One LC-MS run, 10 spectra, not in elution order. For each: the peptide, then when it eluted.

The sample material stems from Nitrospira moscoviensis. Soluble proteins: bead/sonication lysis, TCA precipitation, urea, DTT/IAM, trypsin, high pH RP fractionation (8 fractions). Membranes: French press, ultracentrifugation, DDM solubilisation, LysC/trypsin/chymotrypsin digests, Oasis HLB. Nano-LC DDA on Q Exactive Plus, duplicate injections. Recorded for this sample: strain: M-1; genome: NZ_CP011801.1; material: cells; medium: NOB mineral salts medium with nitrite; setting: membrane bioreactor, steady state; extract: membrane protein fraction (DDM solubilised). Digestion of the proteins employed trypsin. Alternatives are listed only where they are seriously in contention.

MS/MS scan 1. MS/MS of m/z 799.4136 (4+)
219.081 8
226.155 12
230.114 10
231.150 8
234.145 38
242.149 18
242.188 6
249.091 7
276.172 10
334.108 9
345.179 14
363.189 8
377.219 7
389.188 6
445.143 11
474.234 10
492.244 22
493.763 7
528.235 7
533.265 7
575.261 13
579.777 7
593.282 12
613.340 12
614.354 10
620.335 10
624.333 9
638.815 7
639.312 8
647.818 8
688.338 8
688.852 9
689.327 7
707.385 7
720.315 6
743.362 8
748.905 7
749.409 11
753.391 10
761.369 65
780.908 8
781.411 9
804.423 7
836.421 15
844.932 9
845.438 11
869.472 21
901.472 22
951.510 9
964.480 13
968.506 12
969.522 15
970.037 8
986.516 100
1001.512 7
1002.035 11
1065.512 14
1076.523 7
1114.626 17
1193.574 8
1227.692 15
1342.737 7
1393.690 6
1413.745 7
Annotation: 986.516 y9 | 761.369 y7 | 234.145 y2 | 901.472 y16^2 | 492.244 b4 | 869.472 y16-CH4SO^2 | 242.149 int LQ | 1114.626 y10 | 1227.692 y11 | 836.421 y15-NH3^2 | 345.179 y3-H2O | 1065.512 b9 | 575.261 y5-H2O | 964.480 b8 | 593.282 y5 | 968.506 y9-H2O | 226.155 int KP | 749.409 y14-CH4SO^2 isotope | 845.438 y15^2 isotope | 620.335 b5 | 474.234 b4-H2O | 276.172 b2 | 230.114 int TQ | 614.354 y11^2 | 334.108 int M[+15.9949]AD | 624.333 int PKPATE | 844.932 y15^2 | 781.411 y14^2 isotope | 688.338 b12-H2O^2 | 363.189 y3 | 647.818 b11^2 | 1193.574 b10 | 743.362 y7-H2O | 219.081 int M[+15.9949]A | 780.908 y14^2 | 639.312 b11-NH3^2 | 377.219 b3 | 528.235 int PATEE | 638.815 b11-H2O^2 | 1001.512 y18^2 | 493.763 y9^2 | 707.385 y13^2 | 1413.745 y13 | 1342.737 y12 | 748.905 y14-CH4SO^2 | 533.265 b9^2 | 1393.690 b12 | 389.188 int LQM[+15.9949] | 242.188 int LK
Shortlist:
#1 KFTDKQSETQTVLQM[+15.9949]ADLKPKPATEESK: very strong, 99%
Elution time: 17.8 minutes

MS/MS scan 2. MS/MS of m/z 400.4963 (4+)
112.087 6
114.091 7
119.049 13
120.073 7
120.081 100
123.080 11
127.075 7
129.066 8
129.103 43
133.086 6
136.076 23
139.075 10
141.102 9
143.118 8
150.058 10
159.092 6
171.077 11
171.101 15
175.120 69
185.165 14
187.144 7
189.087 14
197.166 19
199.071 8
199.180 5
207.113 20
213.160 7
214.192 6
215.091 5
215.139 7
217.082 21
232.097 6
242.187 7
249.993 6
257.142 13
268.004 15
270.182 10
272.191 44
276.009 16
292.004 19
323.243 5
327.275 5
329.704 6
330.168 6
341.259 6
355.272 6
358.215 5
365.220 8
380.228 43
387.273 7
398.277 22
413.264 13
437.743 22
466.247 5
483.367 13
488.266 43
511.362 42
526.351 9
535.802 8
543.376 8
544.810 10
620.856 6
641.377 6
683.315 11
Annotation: 175.120 y1 | 272.191 y4^2 | 488.266 y8^2 | 380.228 y6^2 | 511.362 b5 | 437.743 y7^2 | 398.277 b4 | 483.367 a5 | 413.264 y3-NH3 | 270.182 int LVG | 544.810 y9^2 | 526.351 y4-NH3 | 535.802 y9-H2O^2 | 543.376 y4 | 242.187 b2 | 620.856 y11-H2O^2 | 641.377 y5-NH3 | 214.192 a2 | 341.259 b3 | 329.704 y5^2 | 112.087 immonium R-NH3 | 330.168 int LTD | 323.243 b3-H2O
Shortlist:
#1 KLVGILTDTDIVRR: very strong, 99%
Elution time: 22.2 minutes

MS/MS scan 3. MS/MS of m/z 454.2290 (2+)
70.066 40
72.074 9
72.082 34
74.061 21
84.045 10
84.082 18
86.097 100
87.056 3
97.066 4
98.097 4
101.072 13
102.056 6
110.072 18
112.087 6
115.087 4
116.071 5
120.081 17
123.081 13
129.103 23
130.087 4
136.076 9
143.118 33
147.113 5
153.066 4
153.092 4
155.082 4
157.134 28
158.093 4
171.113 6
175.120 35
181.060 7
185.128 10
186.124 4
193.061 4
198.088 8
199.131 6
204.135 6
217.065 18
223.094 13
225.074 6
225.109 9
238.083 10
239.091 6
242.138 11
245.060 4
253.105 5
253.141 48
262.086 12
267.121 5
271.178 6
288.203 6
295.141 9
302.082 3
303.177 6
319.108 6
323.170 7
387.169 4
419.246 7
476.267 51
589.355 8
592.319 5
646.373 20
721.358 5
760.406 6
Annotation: 86.097 immonium L/I | 476.267 y4 | 175.120 y1 | 646.373 y6 | 262.086 b2 | 589.355 y5 | 198.088 b2-CH4SO | 419.246 y3 | 288.203 y2 | 271.178 y2-NH3 | 319.108 b3 | 112.087 immonium R-NH3 | 760.406 y7 | 158.093 y1-NH3 | 245.060 b2-NH3 | 302.082 b3-NH3 | 87.056 immonium N
Shortlist:
#1 M[+15.9949]NGLGMIR: very strong, 99%
Elution time: 15.0 minutes

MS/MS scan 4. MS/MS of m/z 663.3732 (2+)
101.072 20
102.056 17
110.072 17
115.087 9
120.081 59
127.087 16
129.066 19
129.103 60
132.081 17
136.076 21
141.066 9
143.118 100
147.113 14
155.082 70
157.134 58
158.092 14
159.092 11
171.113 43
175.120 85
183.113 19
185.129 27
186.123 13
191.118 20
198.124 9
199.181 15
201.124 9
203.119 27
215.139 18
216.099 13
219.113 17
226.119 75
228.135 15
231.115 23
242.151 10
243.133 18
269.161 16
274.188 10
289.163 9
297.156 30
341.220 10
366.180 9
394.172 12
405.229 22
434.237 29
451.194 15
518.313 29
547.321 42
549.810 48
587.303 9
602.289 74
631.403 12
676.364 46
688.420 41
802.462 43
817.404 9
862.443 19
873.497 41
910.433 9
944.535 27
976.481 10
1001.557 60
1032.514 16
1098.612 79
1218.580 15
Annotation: 175.120 y1 | 1098.612 y11 | 226.119 int PGA | 1001.557 y10 | 549.810 y11^2 | 802.462 y7 | 688.420 y6 | 873.497 y8 | 297.156 int PGAA | 518.313 y4 | 944.535 y9 | 405.229 y3 | 101.072 a2 | 129.066 b2 | 228.135 b3 | 158.092 y1-NH3 | 631.403 y5 | 274.188 y2
Shortlist:
#1 GAVPGAANGLIMVR: very strong, 99%
Elution time: 24.0 minutes

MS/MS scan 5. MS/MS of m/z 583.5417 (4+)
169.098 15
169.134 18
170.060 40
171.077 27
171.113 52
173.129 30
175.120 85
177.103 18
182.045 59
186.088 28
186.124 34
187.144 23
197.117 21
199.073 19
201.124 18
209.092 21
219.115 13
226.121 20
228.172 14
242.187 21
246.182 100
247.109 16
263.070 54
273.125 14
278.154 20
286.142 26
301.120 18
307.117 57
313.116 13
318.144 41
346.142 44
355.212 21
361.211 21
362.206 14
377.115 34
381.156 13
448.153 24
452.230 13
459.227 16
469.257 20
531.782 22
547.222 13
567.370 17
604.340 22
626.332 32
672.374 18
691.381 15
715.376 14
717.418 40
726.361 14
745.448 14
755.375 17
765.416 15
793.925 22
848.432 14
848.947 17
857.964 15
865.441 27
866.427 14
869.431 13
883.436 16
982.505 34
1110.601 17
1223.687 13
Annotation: 246.182 y2 | 171.113 b2 | 377.115 int DM[+15.9949]N | 982.505 y8 | 626.332 y5 | 286.142 b3 | 448.153 int DM[+15.9949]NA | 361.211 y3 | 755.375 y6 | 848.947 y15-NH3^2 | 1110.601 y9 | 883.436 y7 | 691.381 y12^2 | 228.172 y2-H2O | 547.222 b5 | 1223.687 y10 | 381.156 int HQD
Shortlist:
#1 AVDM[+15.9949]NAQGFGTLKVQEHQDVK: very strong, 99%
Elution time: 17.1 minutes

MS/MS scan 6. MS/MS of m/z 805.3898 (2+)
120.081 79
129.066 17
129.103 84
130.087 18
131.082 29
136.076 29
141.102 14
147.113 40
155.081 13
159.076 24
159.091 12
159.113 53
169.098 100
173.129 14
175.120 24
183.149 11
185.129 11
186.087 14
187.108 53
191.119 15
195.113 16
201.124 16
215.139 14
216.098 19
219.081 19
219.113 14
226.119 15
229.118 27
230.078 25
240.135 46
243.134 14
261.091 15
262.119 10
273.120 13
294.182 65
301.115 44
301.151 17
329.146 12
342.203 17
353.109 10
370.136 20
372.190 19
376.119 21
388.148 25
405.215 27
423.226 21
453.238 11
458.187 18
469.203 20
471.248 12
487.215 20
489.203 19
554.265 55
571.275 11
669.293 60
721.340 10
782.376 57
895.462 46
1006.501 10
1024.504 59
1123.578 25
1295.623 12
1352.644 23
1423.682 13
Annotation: 169.098 b2-H2O | 129.103 y1-H2O | 120.081 immonium F | 294.182 y2 | 669.293 y5 | 1024.504 y8 | 782.376 y6 | 554.265 y4 | 187.108 b2 | 159.113 a2 | 895.462 y7 | 240.135 b3-H2O | 301.115 int AGGD | 147.113 y1 | 131.082 int SA-CO | 405.215 y3-H2O | 229.118 int VE | 1123.578 y9 | 230.078 int GGD | 159.076 int SA | 1352.644 y12 | 376.119 int DME | 423.226 y3 | 469.203 b6-H2O | 487.215 b6 | 372.190 b5 | 489.203 int IDME | 216.098 int SAG | 130.087 y1-NH3 | 129.066 int AG | 342.203 int VEI | 201.124 int VE-CO | 261.091 int ME | 186.087 int AGG | 243.134 int EI | 215.139 int EI-CO | 1423.682 y13 | 273.120 int SAGG | 329.146 int GGDV | 471.248 int EIID | 1295.623 y11 | 1006.501 y8-H2O
Shortlist:
#1 VSAGGDVEIIDMEFK: strong, 90%
Elution time: 31.3 minutes

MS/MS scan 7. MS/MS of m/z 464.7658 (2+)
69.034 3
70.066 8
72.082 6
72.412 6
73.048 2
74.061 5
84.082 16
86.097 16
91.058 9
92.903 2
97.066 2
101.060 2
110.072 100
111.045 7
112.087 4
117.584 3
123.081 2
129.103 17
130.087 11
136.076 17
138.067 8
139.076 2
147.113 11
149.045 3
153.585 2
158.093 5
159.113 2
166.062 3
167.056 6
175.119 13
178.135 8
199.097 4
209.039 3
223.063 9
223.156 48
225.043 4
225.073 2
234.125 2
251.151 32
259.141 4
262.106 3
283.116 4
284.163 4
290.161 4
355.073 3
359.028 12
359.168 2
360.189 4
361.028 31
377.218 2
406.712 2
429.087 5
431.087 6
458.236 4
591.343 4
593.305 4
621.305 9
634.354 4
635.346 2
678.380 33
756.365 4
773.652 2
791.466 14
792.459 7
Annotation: 110.072 immonium H | 223.156 a2 | 678.380 y6 | 251.151 b2 | 86.097 immonium L/I | 791.466 y7 | 175.119 y1 | 74.061 immonium T | 158.093 y1-NH3 | 112.087 immonium R-NH3 | 360.189 y3-NH3 | 591.343 y5 | 259.141 y2-NH3 | 377.218 y3 | 635.346 b6-H2O
Shortlist:
#1 HLSTITTR: very strong, 99%
Elution time: 5.3 minutes

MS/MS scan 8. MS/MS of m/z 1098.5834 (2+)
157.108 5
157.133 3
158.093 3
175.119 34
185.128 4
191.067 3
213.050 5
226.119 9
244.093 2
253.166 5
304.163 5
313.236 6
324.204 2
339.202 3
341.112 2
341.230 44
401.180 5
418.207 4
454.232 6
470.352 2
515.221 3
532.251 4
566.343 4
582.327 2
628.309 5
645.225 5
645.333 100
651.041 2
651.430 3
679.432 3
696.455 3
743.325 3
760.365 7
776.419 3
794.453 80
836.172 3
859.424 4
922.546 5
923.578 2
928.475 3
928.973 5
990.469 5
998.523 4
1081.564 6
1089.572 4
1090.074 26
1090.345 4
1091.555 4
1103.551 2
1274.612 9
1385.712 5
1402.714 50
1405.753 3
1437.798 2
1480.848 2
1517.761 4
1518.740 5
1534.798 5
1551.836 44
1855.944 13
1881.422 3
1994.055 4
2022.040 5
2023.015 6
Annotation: 645.333 y5 | 794.453 b7 | 1402.714 y12 | 1551.836 b14 | 341.230 b3 | 175.119 y1 | 1090.074 p-NH3^2 | 1855.944 y16 | 1274.612 y11 | 226.119 int PQ | 760.365 y6 | 454.232 int PQID | 313.236 a3 | 401.180 y3-NH3 | 2022.040 b18 | 304.163 y2 | 990.469 y8 | 157.108 y1-H2O | 628.309 y5-NH3 | 922.546 b8 | 1534.798 b14-NH3 | 928.973 y16^2 isotope | 532.251 y4 | 1517.761 y13 | 185.128 b2 | 418.207 y3 | 859.424 y7 | 1089.572 p-H2O^2 | 1994.055 y17-H2O | 566.343 b5 | 158.093 y1-NH3 | 515.221 y4-NH3 | 157.133 a2 | 651.430 a6 | 743.325 y6-NH3 | 928.475 y16^2 | 776.419 b14^2 | 679.432 b6 | 339.202 int PQI | 324.204 b3-NH3 | 1103.551 y9 | 582.327 int PQIDK | 244.093 int NE
Shortlist:
#1 ALRPQIDKGNIMVDLNNER: very strong, 99%
Elution time: 22.9 minutes

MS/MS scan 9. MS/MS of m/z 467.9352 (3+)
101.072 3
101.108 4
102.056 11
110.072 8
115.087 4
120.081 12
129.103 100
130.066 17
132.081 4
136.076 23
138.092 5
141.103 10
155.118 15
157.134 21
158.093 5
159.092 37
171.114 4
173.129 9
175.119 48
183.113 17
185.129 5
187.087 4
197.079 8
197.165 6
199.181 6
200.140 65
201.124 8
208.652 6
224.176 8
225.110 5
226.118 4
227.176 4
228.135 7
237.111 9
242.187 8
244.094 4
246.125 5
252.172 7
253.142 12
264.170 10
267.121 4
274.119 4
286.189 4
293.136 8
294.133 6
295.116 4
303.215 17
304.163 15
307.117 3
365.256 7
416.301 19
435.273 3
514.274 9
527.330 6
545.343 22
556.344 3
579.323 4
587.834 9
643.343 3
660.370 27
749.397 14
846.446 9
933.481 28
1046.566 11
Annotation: 200.140 a2 | 175.119 y1 | 159.092 immonium W | 933.481 y7 | 660.370 y5 | 545.343 y4 | 416.301 y3 | 183.113 int LS-H2O | 303.215 y2 | 102.056 immonium E | 1046.566 y8 | 264.170 y4-H2O^2 | 173.129 int LS-CO | 587.834 y9^2 | 846.446 y6 | 201.124 int LS | 242.187 int IK | 228.135 b2 | 208.652 y3^2 | 527.330 y4-H2O | 246.125 int SW-CO | 158.093 y1-NH3 | 274.119 int SW | 286.189 y2-NH3 | 101.108 immonium K | 579.323 y9-NH3^2 | 643.343 y5-NH3 | 556.344 b5
Shortlist:
#1 NIKLSWDEIKR: very strong, 99%
Elution time: 20.6 minutes

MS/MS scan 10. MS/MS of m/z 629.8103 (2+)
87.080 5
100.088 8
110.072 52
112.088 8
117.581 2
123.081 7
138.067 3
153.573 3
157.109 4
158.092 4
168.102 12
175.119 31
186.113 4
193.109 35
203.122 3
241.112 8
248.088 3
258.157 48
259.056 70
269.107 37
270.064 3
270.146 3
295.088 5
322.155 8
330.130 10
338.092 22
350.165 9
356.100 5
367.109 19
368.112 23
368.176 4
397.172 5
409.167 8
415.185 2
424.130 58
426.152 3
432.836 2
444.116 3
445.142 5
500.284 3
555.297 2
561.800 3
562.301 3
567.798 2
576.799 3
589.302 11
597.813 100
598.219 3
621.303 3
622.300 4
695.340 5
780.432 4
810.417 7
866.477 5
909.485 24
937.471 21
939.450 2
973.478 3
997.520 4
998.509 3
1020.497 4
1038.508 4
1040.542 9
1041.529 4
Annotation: 597.813 p-CH4SO^2 | 110.072 immonium H | 258.157 y2-CH4SO | 269.107 b2 | 175.119 y1 | 937.471 b8 | 350.165 b3-H2O | 322.155 y2 | 112.088 immonium R-NH3 | 241.112 a2 | 695.340 b6 | 157.109 y1-H2O | 368.176 b3 | 158.092 y1-NH3 | 500.284 y4-CH4SO | 621.303 p-NH3^2
Shortlist:
#1 HMVGNRIEM[+15.9949]R: very strong, 99%
Elution time: 8.4 minutes